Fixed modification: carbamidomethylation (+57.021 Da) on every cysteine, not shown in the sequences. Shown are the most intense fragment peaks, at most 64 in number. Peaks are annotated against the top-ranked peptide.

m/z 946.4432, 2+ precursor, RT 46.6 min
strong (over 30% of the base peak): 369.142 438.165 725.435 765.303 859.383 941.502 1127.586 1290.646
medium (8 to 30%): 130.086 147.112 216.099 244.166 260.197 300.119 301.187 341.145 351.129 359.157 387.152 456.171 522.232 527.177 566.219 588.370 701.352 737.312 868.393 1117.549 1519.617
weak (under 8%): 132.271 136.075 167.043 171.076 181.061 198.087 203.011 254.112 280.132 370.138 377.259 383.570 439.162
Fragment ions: 147.112 [y1], 260.197 [y2], 588.370 [y5], 725.435 [y6], 941.502 [y8], 1127.586 [y9], 1290.646 [y10], 300.119 [b3], 387.152 [b4], 765.303 [b7], 1519.617 [b13], 130.086 [y1-17], 701.352 [y11-17^2], 181.061 [b2-18], 369.142 [b4-18], 456.171 [b5-18], 171.076 [a2], 359.157 [a4], 737.312 [a7], 198.087 [internal SQ-18], 216.099 [internal SQ], 136.075 [imm Y]
Proposed peptide: [Gln->pyro-Glu]-QSTSSQYWSEHSQIIK 99%
PTMs: cyclisation to pyroglutamate on the N-terminus | Molecular formula: C83H122N22O29 | Calculated monoisotopic mass: 1890.8748 Da | Backbone bonds with an ion: 10 of 15 | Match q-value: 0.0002 | Species: Candida albicans | Neutral mass: 1890.872 Da | Order taken from the database: Q1-T3, S5-Q6, S9-E10, S12-Q13

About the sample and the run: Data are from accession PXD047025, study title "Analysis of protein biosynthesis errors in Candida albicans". Origin (species): Candida albicans. Conditions of this sample: strain: T0; genotype: wild type; material: cells; medium: YPD; time: exponential phase (OD 1.0-1.5). Protease: trypsin. Instrument: Q Exactive.